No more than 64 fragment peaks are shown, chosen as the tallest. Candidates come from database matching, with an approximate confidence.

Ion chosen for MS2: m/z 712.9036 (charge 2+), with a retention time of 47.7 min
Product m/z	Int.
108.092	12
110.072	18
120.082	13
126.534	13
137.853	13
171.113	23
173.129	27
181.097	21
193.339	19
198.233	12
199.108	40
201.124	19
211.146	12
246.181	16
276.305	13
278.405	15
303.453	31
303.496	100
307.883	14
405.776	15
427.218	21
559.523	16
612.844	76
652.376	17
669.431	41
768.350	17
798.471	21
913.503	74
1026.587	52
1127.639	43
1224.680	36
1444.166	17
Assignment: VTPTLDEPVNIVK [99%]
Mods: none
Calculated monoisotopic mass: 1423.7922 Da
Error: +0.3 ppm
Explained intensity: 58%
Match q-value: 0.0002
Protein: Protein purity of essence (poe, Q9VLT5)
Position in protein: 2766-2778
Measured neutral mass: 1423.793 Da
Residues whose order the peaks leave open: V1-T2, P8-I11, V12-K13
Ion assignments:
- 171.113: int TP-CO
- 173.129: a2
- 181.097: int TP-H2O
- 199.108: int TP
- 201.124: b2
- 246.181: y2
- 427.218: int PTLD
- 612.844: y11^2+
- 669.431: y6
- 798.471: y7
- 913.503: y8
- 1026.587: y9
- 1127.639: y10
- 1224.680: y11

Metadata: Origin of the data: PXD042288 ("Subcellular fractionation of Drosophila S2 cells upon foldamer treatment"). Sample organism: Drosophila melanogaster. Sample details: material: cultured cells; medium: Schneider's Drosophila medium; time: 48 h. The peptides result from digestion with trypsin. Fragmentation by HCD; spectra measured on Q Exactive HF.